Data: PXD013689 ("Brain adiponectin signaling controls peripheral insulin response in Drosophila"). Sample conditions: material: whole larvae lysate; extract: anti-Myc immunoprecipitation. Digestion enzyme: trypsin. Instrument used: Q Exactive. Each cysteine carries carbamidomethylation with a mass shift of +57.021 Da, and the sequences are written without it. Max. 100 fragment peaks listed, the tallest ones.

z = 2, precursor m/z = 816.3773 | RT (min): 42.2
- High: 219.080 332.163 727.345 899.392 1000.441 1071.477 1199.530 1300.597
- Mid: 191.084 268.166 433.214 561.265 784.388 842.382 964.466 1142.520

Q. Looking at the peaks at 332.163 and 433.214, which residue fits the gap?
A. The residue mass of threonine (T) is 101.048, which matches the gap of 101.051.

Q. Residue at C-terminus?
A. R, arginine.

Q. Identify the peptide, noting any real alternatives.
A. M(ox)ALTGAATGN(deam)SSSHGPR
Assignment confidence: 0.99

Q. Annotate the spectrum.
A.
y7 727.345
y8 +N(deam) 842.382
y9 +G 899.392
y10 +T 1000.441
y11 +A 1071.477
y12 +A 1142.520
y13 +G 1199.530
y14 +T 1300.597
b2 +M(ox)A 219.080
b3 +L 332.163
b4 +T 433.214
b6 +GA 561.265
b3-CH4SO 268.166
a2 191.084

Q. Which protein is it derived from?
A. Protein smoothened (smo, P91682), residues 648 to 664.

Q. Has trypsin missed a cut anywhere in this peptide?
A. There are none.

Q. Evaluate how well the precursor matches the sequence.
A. Calculated m/z 816.3757 implies an error of +1.9 ppm.

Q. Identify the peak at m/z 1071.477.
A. The ion y11 accounts for m/z 1071.477: the last 11 residues (ATGNSSSHGPR), charge 1+.